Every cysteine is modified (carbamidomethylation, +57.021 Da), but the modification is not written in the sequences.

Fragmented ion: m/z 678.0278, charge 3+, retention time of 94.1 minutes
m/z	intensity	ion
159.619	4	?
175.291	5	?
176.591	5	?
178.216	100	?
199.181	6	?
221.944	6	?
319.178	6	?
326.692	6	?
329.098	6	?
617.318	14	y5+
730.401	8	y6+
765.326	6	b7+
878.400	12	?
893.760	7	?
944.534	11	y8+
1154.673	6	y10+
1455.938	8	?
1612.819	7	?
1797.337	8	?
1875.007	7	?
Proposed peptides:
  KMDADGFLPITLIASFHR, 90%
PTMs: none
Mass error: +0.2 ppm
Backbone bonds with an ion: 5 of 17
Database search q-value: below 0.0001
From protein: La-related protein 1 (LARP1, Q6PKG0)
Organism: Homo sapiens
Neutral mass: 2031.062 Da
Residues the ladder does not order: K1-F7, P9-I10, T11-L12, A14-R18

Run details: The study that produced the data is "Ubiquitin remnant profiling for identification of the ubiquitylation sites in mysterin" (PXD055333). The sample is from Homo sapiens. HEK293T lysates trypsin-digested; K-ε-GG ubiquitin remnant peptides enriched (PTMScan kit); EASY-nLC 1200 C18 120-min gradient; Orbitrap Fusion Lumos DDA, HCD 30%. Sample conditions: strain: HEK293T; material: cells; genotype: mysterin ATPase mutant (K2426A/K2775A) overexpression; extract: K-ε-GG ubiquitin remnant peptide enrichment. Digestion protease: trypsin. MS/MS on Orbitrap Fusion Lumos, fragmentation by HCD.